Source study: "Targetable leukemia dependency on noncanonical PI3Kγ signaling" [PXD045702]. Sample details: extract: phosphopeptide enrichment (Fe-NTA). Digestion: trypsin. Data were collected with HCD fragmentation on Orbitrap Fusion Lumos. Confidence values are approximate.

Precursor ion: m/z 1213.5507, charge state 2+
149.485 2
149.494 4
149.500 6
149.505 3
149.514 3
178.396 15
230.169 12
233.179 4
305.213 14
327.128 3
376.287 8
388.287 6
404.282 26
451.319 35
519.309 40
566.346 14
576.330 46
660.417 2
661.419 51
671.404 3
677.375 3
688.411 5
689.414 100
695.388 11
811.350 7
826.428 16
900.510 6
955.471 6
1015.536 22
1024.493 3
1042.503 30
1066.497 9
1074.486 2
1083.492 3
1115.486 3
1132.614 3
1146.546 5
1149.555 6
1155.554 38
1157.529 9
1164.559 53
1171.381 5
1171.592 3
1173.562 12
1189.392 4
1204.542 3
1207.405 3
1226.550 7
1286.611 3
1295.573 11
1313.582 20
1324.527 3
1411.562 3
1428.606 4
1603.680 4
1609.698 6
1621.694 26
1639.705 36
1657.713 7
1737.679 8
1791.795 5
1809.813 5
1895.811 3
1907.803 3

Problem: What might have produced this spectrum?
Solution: [TMTpro]-VDGIPNDSS[Phospho]DSEMEDK[TMTpro], probability 0.95

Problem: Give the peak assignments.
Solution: 451.319 is y1; 566.346 is y2; 695.388 is y3; 826.428 is y4; 955.471 is y5; 1042.503 is y6; 1157.529 is y7; 1324.527 is y8; 1411.562 is y9; 1737.679 is y12; 1907.803 is y14; 404.282 is b1; 519.309 is b2; 576.330 is b3; 689.414 is b4; 900.510 is b6; 1015.536 is b7; 677.375 is y3-H2O; 1024.493 is y6-H2O; 1226.550 is y8-H3PO4; 1313.582 is y9-H3PO4; 1428.606 is y10-H3PO4; 1639.705 is y12-H3PO4; 1809.813 is y14-H3PO4; 671.404 is b4-H2O; 1171.592 is b9-H3PO4; 1286.611 is b10-H3PO4; 376.287 is a1; 661.419 is a4; 1164.559 is prec-H3PO4++; 1204.542 is prec-H2O++; 327.128 is internal PND; 305.213 is whole tag

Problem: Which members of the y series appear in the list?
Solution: y1, y2, y3, y4, y5, y6, y7, y8, y9, y12 and y14.

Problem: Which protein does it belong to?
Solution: 3'-5' RNA helicase YTHDC2 (YTHDC2, Q9H6S0), residues 1082 to 1097.

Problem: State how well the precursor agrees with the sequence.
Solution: The error is +0.6 ppm, given a calculated m/z of 1213.5499.

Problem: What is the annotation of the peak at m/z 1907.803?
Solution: The ion y14 accounts for m/z 1907.803: the last 14 residues (GIPNDSSDSEMEDK), charge 1+.